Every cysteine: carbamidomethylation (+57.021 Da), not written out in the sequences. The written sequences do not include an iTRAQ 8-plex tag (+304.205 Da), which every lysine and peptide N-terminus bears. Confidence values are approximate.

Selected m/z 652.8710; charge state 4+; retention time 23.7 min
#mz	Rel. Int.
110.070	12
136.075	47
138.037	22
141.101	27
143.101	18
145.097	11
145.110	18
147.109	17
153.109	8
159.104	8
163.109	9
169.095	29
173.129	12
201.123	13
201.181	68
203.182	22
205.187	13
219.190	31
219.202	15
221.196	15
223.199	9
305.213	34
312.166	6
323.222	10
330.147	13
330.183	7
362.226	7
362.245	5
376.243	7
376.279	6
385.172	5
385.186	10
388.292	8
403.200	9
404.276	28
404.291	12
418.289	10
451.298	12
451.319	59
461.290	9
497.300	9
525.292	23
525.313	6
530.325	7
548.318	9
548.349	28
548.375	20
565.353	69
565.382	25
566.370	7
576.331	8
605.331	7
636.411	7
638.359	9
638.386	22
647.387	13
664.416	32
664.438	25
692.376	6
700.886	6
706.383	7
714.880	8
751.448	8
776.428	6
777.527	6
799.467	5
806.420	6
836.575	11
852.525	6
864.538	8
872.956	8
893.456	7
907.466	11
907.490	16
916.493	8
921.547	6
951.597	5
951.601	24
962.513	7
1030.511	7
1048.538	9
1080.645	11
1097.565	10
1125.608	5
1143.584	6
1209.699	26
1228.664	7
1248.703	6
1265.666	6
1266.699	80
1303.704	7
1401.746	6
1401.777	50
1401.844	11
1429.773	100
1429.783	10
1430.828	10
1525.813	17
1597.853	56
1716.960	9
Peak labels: y1+ (451.32), y2+ (565.35), y3+ (664.44), y4+ (777.53), y5+ (864.54), b1+ (404.28), b2+ (836.58), b3+ (951.60), b4+ (1080.65), b5+ (1209.70), b6+ (1266.70), b7+ (1429.78), b9+ (1597.85), b10++ (872.96), b11++ (916.49), y3-NH3+ (647.39), y6-H2O++ (497.30), b6-H2O+ (1248.70), b7-H2O++ (706.38), b11-H2O++ (907.49), a1+ (376.28), a7+ (1401.78), immonium Y (136.08), whole tag (305.21)
Peptide call: VKDEEGYPAFSLVNK
Reliability: 99%
Runners-up: none close
Modified residues: only the fixed ones
Mass error: -4.9 ppm
Intensity explained: 38%
Bond coverage: 13 of 14
Residues the ladder does not order: P8-A9

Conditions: Sample species: Arachis hypogaea. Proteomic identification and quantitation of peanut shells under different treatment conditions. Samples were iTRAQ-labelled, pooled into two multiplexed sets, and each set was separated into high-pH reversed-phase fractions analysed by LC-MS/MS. Conditions of this sample: run type: fraction series; material: shell; extract: high-pH reversed-phase peptide fraction; itraq channels: mixed treatment conditions. Proteins were subjected to digestion with trypsin. The data come from TripleTOF 5600.